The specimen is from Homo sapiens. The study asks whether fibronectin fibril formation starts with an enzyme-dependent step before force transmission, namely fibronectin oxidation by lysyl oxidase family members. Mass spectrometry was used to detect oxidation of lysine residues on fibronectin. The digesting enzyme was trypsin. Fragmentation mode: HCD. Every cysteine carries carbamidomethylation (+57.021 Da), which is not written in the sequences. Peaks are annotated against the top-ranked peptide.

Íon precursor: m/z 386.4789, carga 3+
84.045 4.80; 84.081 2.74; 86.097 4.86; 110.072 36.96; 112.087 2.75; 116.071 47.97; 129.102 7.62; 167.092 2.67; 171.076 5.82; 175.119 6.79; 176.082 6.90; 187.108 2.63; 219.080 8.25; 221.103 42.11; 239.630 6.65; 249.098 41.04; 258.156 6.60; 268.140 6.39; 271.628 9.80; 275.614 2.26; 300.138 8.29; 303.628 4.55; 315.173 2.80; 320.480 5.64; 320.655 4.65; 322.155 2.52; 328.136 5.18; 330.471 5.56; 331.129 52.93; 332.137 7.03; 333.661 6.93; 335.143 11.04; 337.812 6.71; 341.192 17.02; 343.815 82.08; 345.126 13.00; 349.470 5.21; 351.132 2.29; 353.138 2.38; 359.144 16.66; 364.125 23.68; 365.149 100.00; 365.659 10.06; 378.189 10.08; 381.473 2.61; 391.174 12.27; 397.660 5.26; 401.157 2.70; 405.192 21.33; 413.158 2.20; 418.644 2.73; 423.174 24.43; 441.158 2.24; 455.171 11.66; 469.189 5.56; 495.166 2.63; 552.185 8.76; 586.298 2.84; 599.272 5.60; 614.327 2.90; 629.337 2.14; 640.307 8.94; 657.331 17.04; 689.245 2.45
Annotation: 175.119 (y1 +R) | 322.155 (y2 +M[+15.9949]) | 469.189 (y3 +M[+15.9949]) | 303.628 (y4++ +H) | 332.137 (y5++ +G) | 397.660 (y6++ +M) | 455.171 (y7++ +D) | 349.470 (y8+++ +H) | 249.098 (b2 +[-17.0265]-QH) | 364.125 (b3 +D) | 495.166 (b4 +M) | 552.185 (b5 +G) | 689.245 (b6 +H) | 345.126 (b6++) | 418.644 (b7++ +M[+15.9949]) | 258.156 (y2-CH4SO) | 405.192 (y3-CH4SO) | 271.628 (y4-CH4SO++) | 599.272 (y5-CH4SO) | 300.138 (y5-CH4SO++) | 365.659 (y6-CH4SO++) | 423.174 (y7-CH4SO++) | 84.045 (a1) | 221.103 (a2) | 365.149 (precursor-CH4SO+++) | 441.158 (internal-HDMG) | 110.072 (imm H) | 112.087 (imm R-NH3)
Hits:
- [-17.0265]-QHDMGHM[+15.9949]M[+15.9949]R (high)
Modifications: cyclisation to pyroglutamate on the N-terminus, oxidation on M7 and oxidation on M8 | Explained intensity: 52% | Organism: Homo sapiens